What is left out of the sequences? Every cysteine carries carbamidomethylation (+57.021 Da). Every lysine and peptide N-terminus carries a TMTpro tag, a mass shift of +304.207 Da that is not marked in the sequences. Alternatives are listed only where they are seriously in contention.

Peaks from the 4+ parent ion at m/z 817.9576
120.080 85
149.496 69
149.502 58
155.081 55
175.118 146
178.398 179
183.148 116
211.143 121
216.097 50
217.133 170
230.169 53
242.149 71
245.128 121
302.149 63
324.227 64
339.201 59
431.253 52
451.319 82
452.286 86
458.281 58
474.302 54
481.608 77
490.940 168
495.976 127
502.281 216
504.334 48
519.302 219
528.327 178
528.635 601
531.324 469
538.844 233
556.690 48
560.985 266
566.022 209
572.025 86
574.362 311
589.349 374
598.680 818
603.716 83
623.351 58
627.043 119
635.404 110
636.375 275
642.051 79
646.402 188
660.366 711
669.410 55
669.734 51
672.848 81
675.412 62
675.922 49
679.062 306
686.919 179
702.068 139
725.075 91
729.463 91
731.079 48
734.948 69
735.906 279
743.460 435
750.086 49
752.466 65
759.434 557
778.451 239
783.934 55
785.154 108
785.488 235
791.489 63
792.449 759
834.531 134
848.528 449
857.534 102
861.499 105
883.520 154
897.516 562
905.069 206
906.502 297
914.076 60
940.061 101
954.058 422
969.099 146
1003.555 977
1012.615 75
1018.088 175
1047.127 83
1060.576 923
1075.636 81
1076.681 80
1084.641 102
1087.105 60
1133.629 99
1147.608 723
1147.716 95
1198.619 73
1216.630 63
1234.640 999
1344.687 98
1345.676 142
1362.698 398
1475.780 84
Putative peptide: RKNS[Phospho]APQLPLLQSSGPFVEGSIVR (prob. 99%)
Molecular formula: C130[13C]14H241N36[15N]4O43P; Intensity explained: 76%; Source protein: Structural maintenance of chromosomes protein 5 (SMC5, Q8IY18); Organism: Homo sapiens; Residues whose order the peaks leave open: R1-N3, S4-A5, P6-Q7, S21-V23
Explained peaks: 1234.64 y12; 1003.56 y9; 1060.58 y10; 598.68 b10^3; 792.45 b8^2; 1147.61 y11; 660.37 y6; 528.64 b8^3; 897.52 b10^2; 759.43 y7; 531.32 y5; 848.53 b10-H3PO4^2; 743.46 b8-H3PO4^2; 954.06 b11^2; 1362.70 y13; 574.36 b5-H3PO4^2; 679.06 b12^3; 906.50 y8; 735.91 b7^2; 636.38 b11^3; 560.99 b9^3; 538.84 b4-H3PO4^2; 502.28 y9^2; 905.07 b11-H3PO4^2; 686.92 b7-H3PO4^2; 1018.09 b12^2; 217.13 int(PF-CO); 490.94 b7^3; 175.12 y1; 969.10 b12-H3PO4^2; 1345.68 y13-NH3; 211.14 int(LP); 245.13 int(PF); 183.15 int(LP-CO); 1084.64 b15-H3PO4^2; 1133.63 b15^2; 1344.69 y13-H2O; 1147.72 b5-H3PO4; 452.29 int(QLPL); 120.08 immonium F; 1475.78 y14; 672.85 y13-H2O^2; 1076.68 b4-H3PO4; 1012.62 b13-H3PO4^2; 242.15 int(QL); 324.23 int(LPL); 1216.63 y12-H2O; 302.15 int(GPF); 339.20 int(PQL); 623.35 b5^2; 155.08 int(GP); 783.93 b8-NH3^2; 474.30 y4; 216.10 int(QS); 504.33 b3^2

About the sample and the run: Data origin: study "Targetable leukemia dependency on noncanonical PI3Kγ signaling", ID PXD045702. organism=Homo sapiens. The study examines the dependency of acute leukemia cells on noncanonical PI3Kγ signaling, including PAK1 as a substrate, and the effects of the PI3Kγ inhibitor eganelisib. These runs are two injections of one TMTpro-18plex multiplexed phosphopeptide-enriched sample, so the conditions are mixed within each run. The protease used was trypsin. The fragmentation method was HCD, and the measurements were made on Orbitrap Fusion Lumos.